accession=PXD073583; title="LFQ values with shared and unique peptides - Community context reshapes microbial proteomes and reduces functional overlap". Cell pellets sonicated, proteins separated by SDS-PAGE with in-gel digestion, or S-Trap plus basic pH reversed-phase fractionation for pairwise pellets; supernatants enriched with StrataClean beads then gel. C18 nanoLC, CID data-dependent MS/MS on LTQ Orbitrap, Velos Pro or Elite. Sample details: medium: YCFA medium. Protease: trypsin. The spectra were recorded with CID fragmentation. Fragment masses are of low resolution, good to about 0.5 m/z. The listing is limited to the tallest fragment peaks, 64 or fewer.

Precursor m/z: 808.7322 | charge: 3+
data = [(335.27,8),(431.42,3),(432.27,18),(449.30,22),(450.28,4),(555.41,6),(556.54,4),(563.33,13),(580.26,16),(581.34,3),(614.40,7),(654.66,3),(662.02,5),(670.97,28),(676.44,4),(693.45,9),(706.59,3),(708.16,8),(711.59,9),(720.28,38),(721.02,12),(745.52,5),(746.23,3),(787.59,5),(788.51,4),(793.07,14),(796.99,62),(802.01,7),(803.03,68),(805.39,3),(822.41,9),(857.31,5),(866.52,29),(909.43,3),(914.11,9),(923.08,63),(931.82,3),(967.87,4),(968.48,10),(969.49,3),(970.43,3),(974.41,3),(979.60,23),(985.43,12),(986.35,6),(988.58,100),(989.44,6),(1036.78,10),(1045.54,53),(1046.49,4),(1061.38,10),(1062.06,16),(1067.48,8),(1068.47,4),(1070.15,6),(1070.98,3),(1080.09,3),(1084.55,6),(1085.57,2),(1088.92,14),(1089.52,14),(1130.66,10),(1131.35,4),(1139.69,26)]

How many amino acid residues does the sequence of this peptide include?
22 amino acid residues.

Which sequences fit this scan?
  TALPHYGTAEADIVYELMNSTK (confident, 99%)

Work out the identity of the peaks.
y3 335.27
y4 449.30
y5 580.26
y6 693.45
y7 822.41
y8 985.43
y9 1084.55
y19²⁺ 1070.15
b12²⁺ 614.40
b13²⁺ 670.97
b14²⁺ 720.28
b15²⁺ 802.01
b16²⁺ 866.52
b17²⁺ 923.08
b18²⁺ 988.58
b19²⁺ 1045.54
b20²⁺ 1088.92
b21²⁺ 1139.69
y4-NH3 432.27
y5-NH3 563.33
y7-NH3 805.39
y8-NH3 968.48
y9-NH3 1067.48
b14-H2O²⁺ 711.59
b17-H2O²⁺ 914.11
b18-H2O²⁺ 979.60
b21-H2O²⁺ 1130.66
precursor-H2O³⁺ 803.03
y4 13C 450.28
y5 13C 581.34
y8-NH3 13C 969.49
y8 13C 986.35
y9-NH3 13C 1068.47
y9 13C 1085.57

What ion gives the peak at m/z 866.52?
The m/z 866.52 peak is b16²⁺, meaning the first 16 residues (TALPHYGTAEADIVYE), charge 2+.

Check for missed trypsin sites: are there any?
Missed sites: 0.